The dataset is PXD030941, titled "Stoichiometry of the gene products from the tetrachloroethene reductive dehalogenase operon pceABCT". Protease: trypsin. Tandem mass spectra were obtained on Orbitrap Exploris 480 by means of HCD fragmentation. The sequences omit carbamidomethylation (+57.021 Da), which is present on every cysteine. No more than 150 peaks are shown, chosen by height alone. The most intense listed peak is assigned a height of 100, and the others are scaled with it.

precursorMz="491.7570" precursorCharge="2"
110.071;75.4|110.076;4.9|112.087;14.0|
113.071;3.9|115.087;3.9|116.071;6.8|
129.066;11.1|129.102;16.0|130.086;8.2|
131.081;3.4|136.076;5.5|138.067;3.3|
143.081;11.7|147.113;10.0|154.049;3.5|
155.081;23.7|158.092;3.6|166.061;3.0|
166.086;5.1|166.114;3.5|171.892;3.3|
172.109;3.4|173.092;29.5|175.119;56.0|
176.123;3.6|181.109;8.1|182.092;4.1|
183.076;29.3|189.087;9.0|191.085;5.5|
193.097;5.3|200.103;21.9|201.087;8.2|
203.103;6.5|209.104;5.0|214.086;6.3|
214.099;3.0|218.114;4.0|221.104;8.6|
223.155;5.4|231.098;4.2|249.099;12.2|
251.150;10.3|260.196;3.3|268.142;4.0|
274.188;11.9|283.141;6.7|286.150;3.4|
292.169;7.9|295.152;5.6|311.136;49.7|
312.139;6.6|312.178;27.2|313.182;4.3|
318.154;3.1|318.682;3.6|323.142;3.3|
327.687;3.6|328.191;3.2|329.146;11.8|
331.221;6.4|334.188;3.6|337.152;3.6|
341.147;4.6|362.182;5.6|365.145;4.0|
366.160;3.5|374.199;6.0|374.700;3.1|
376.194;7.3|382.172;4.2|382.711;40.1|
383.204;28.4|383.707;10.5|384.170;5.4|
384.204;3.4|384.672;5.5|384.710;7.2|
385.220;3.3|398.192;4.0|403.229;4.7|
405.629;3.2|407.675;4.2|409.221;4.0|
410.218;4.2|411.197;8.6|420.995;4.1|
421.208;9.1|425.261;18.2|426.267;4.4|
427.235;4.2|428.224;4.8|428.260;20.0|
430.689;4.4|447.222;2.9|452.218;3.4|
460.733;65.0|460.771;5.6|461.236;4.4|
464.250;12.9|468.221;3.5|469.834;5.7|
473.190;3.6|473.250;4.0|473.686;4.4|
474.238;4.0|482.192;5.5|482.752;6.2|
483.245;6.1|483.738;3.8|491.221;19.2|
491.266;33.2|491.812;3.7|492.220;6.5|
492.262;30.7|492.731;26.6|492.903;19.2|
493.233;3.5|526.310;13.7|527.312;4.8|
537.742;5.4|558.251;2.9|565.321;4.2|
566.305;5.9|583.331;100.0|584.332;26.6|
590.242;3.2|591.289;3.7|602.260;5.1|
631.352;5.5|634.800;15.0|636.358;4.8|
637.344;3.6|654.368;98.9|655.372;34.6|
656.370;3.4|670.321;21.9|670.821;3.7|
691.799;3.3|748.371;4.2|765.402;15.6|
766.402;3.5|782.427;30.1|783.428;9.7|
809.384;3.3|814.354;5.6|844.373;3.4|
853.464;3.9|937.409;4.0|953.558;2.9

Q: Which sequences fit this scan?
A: EAQAGTLHR - 0.99

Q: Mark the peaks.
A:
ion	m/z
imm H	110.07
imm R-NH3	112.09
int(AG)	129.07
y1-NH3	158.09
int(AQ-CO)	172.11
a2	173.09
y1	175.12
y1 isotope	176.12
b2-H2O	183.08
int(AQ)	200.10
b2	201.09
int(LH-CO)	223.16
int(LH)	251.15
y5++	292.17
y2-NH3	295.15
b3-H2O	311.14
b3-H2O isotope	312.14
y2	312.18
y2 isotope	313.18
y6-H2O++	318.68
y6++	327.69
y6++ isotope	328.19
b3	329.15
b4-H2O	382.17
y7-H2O++	382.71
y7-NH3++	383.20
y7-NH3++ isotope	383.71
int(GTLH)	409.22
y3	425.26
y3 isotope	426.27
y8++	427.24
p-H2O++	482.75
p-NH3++	483.25
y4	526.31
y4 isotope	527.31
b6	558.25
y5-H2O	565.32
y5-NH3	566.31
y5	583.33
y5 isotope	584.33
y6-H2O	636.36
y6-NH3	637.34
y6	654.37
y6 isotope	655.37
y6 2nd isotope	656.37
y7-NH3	765.40
y7-NH3 isotope	766.40
y7	782.43
y7 isotope	783.43
y8	853.46

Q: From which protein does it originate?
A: Adenine deaminase (ade, A0A857DGX6), residues 426 to 434.